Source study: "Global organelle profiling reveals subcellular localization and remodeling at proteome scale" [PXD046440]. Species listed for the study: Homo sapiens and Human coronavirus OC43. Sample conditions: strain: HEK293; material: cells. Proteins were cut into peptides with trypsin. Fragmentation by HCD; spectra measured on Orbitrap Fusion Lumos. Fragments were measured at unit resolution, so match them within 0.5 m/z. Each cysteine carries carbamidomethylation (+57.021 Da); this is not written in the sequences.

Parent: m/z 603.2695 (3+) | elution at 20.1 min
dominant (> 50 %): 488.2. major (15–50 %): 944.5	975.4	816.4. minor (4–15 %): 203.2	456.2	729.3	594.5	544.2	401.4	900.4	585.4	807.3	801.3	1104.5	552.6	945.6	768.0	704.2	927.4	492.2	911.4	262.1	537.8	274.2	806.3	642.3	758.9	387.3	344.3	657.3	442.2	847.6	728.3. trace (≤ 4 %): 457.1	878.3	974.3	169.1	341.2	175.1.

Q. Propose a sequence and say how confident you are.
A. LCESDVCQSSSLTGHK
Estimated confidence: 0.99

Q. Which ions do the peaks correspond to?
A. b2+ 274.2, y3+ 341.2, y4+ 442.2, y10++ 552.6, y6+ 642.3, b6+ 704.2, y7+ 729.3, y14++ 768.0, y8+ 816.4, y9-NH3+ 927.4, y9+ 944.5, y9+ isotope 945.6, b8-H2O+ 974.3, y10+ 1104.5

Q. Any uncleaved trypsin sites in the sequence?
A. There are none.

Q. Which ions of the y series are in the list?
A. y3, y4, y6, y7, y8, y9, y10 and y14.